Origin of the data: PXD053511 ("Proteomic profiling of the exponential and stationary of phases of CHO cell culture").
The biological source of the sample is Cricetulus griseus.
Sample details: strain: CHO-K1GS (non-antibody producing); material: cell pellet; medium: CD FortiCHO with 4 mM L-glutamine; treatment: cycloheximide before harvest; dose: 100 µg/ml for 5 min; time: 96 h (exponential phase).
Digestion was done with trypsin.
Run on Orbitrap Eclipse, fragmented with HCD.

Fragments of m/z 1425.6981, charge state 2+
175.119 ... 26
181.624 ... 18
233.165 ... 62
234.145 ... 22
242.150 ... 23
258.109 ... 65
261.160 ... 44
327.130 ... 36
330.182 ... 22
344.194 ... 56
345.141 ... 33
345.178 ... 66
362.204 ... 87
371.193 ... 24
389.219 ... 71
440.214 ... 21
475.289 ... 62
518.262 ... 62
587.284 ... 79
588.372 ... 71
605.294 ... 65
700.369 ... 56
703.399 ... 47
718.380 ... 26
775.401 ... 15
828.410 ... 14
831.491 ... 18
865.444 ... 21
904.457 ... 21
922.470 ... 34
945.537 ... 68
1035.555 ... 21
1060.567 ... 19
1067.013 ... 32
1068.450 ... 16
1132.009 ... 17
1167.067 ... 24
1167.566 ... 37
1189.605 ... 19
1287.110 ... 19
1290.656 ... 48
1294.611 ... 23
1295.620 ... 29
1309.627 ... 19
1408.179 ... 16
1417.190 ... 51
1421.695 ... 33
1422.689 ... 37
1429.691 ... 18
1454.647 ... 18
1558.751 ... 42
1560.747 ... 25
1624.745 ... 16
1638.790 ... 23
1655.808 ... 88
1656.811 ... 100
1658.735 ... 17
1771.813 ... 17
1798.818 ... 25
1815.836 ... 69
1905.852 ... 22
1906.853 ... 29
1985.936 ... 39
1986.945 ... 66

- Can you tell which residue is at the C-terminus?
  Residue: lysine (K).

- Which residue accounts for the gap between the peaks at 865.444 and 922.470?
  The interval measures 57.026 and matches glycine (G), residue mass 57.021.

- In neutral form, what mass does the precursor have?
  (m/z − 1.00728) × 2 = 2849.382 Da.

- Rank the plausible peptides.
  FIQESIFGIC[+57.0215]PHMTEDNKDLIQSK (99%)

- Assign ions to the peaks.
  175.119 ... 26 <n/a>
181.624 ... 18 <n/a>
233.165 ... 62 <a2>
234.145 ... 22 <y2>
242.150 ... 23 <int. IQ>
258.109 ... 65 <int. QE>
261.160 ... 44 <b2>
327.130 ... 36 <int. QES-H2O>
330.182 ... 22 <n/a>
344.194 ... 56 <y3-H2O>
345.141 ... 33 <int. QES>
345.178 ... 66 <y3-NH3>
362.204 ... 87 <y3>
371.193 ... 24 <int. IQE>
389.219 ... 71 <b3>
440.214 ... 21 <n/a>
475.289 ... 62 <y4>
518.262 ... 62 <b4>
587.284 ... 79 <b5-H2O>
588.372 ... 71 <y5>
605.294 ... 65 <b5>
700.369 ... 56 <b6-H2O>
703.399 ... 47 <y6>
718.380 ... 26 <b6>
775.401 ... 15 <n/a>
828.410 ... 14 <y14^2+>
831.491 ... 18 <y7>
865.444 ... 21 <b7>
904.457 ... 21 <b8-H2O>
922.470 ... 34 <b8>
945.537 ... 68 <y8>
1035.555 ... 21 <b9>
1060.567 ... 19 <y9>
1067.013 ... 32 <y18^2+>
1068.450 ... 16 <n/a>
1132.009 ... 17 <b19^2+>
1167.067 ... 24 <y20^2+>
1167.566 ... 37 <y20^2+ M+1>
1189.605 ... 19 <y10>
1287.110 ... 19 <y22-NH3^2+>
1290.656 ... 48 <y11>
1294.611 ... 23 <n/a>
1295.620 ... 29 <y22^2+>
1309.627 ... 19 <n/a>
1408.179 ... 16 <n/a>
1417.190 ... 51 <prec-NH3^2+>
1421.695 ... 33 <y12>
1422.689 ... 37 <y12 M+1>
1429.691 ... 18 <b12>
1454.647 ... 18 <n/a>
1558.751 ... 42 <y13>
1560.747 ... 25 <b13>
1624.745 ... 16 <n/a>
1638.790 ... 23 <y14-NH3>
1655.808 ... 88 <y14>
1656.811 ... 100 <y14 M+1>
1658.735 ... 17 <n/a>
1771.813 ... 17 <n/a>
1798.818 ... 25 <y15-NH3>
1815.836 ... 69 <y15>
1905.852 ... 22 <b16>
1906.853 ... 29 <b16 M+1>
1985.936 ... 39 <y17>
1986.945 ... 66 <y17 M+1>